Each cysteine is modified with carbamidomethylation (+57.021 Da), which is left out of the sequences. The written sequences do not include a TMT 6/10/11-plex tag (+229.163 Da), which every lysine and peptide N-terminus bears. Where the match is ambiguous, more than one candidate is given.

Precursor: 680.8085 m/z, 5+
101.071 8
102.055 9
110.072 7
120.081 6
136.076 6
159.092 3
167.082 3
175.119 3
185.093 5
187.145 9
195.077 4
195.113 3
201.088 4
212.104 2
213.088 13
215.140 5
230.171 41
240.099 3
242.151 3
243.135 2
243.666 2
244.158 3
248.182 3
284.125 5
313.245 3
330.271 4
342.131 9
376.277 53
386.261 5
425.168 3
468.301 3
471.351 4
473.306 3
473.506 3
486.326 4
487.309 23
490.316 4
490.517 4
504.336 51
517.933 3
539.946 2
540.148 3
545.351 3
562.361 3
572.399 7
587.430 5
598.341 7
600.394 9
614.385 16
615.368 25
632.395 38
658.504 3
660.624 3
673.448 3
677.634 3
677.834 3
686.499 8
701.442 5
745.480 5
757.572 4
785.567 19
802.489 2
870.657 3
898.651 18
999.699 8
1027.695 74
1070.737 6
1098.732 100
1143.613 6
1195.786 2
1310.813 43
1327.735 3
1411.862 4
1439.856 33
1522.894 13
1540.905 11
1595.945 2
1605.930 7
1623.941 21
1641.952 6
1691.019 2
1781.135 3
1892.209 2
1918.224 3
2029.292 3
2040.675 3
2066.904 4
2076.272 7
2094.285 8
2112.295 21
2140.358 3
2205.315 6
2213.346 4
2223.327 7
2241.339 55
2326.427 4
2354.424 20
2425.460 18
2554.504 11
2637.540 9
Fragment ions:
| m/z | ion |
|---|---|
| 376.277 | y1 +K |
| 504.336 | y2 +Q |
| 632.395 | y3 +Q |
| 745.480 | y4 +L |
| 587.430 | b1 +K |
| 686.499 | b2 +V |
| 785.567 | b3 +V |
| 898.651 | b4 +L |
| 1027.695 | b5 +E |
| 1098.732 | b6 +A |
| 1195.786 | b7 +P |
| 1310.813 | b8 +D |
| 1439.856 | b9 +E |
| 1540.905 | b10 +T |
| 1641.952 | b11 +T |
| 2112.295 | b13 +LK |
| 2241.339 | b14 +E |
| 2354.424 | b15 +L |
| 2425.460 | b16 +A |
| 2554.504 | b17 +E |
| 486.326 | y2-H2O |
| 487.309 | y2-NH3 |
| 244.158 | y2-NH3++ |
| 614.385 | y3-H2O |
| 615.368 | y3-NH3 |
| 1522.894 | b10-H2O |
| 1623.941 | b11-H2O |
| 2094.285 | b13-H2O |
| 2223.327 | b14-H2O |
| 2637.540 | b18-H2O |
| 658.504 | a2 |
| 757.572 | a3 |
| 870.657 | a4 |
| 999.699 | a5 |
| 1070.737 | a6 |
| 1411.862 | a9 |
| 2213.346 | a14 |
| 2326.427 | a15 |
| 185.093 | internal-PD-CO |
| 187.145 | internal-TL-CO |
| 201.088 | internal-EA |
| 213.088 | internal-PD |
| 215.140 | internal-TL |
| 242.151 | internal-LQ |
| 243.135 | internal-LE |
| 284.125 | internal-APD |
| 342.131 | internal-PDE |
| 471.351 | internal-LK |
| 572.399 | internal-TLK |
| 600.394 | internal-LKE |
| 673.448 | internal-TTLK |
| 701.442 | internal-TLKE |
| 101.071 | immonium Q |
| 102.055 | immonium E |
| 230.171 | tag ion |
Likeliest peptide: KVVLEAPDETTLKELAETLQQK (confident)
PTMs: only the fixed ones
Calculated mass: 3399.0048 Da
Matched intensity: 85%
Bond coverage: 20 of 21
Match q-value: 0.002
Observed mass: 3399.006 Da
Residues the ladder does not order: L12-K13

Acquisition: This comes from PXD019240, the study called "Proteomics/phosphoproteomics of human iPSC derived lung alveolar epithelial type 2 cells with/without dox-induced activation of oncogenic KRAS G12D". The sample material stems from Homo sapiens. Cleaved with trypsin. For these measurements the instrument was Q Exactive HF-X. Fragments with a clear isotope pattern were recalculated as singly charged ions.